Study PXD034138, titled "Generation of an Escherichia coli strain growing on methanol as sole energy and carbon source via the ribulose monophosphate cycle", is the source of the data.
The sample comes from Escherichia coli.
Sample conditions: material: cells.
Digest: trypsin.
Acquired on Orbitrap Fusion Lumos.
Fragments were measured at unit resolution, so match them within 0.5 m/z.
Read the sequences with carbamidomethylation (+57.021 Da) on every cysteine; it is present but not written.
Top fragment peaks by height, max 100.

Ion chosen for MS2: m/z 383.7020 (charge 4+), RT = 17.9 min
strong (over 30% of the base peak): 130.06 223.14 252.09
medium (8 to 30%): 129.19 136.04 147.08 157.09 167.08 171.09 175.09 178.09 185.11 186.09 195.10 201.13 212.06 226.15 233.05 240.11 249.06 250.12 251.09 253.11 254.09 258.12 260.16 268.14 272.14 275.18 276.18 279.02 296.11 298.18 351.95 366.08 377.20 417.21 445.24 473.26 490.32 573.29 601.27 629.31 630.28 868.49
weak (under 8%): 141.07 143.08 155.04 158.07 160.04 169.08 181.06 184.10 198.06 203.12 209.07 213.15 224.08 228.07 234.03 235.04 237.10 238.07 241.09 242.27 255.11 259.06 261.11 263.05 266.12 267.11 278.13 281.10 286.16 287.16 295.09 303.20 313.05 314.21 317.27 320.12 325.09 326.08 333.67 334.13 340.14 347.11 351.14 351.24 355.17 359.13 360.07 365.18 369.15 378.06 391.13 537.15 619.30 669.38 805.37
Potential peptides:
  SYNPTTTGHKGQIK [99%]
PTMs: none
Formula: C66H106N20O22
Monoisotopic mass: 1530.7791 Da
Mass error: -0.1 ppm
Matched intensity: 20%
Neutral mass: 1530.779 Da
Stretches of unproven order: S1-Y2, P4-T6, T7-H9, G11-Q12
Interpreted peaks: 147.08 -> y1 | 260.16 -> y2 | 445.24 -> y4 | 573.29 -> y5 | 868.49 -> y8 | 251.09 -> b2 | 365.18 -> b3 | 130.06 -> y1-NH3 | 233.05 -> b2-H2O | 223.14 -> a2 | 136.04 -> imm. Y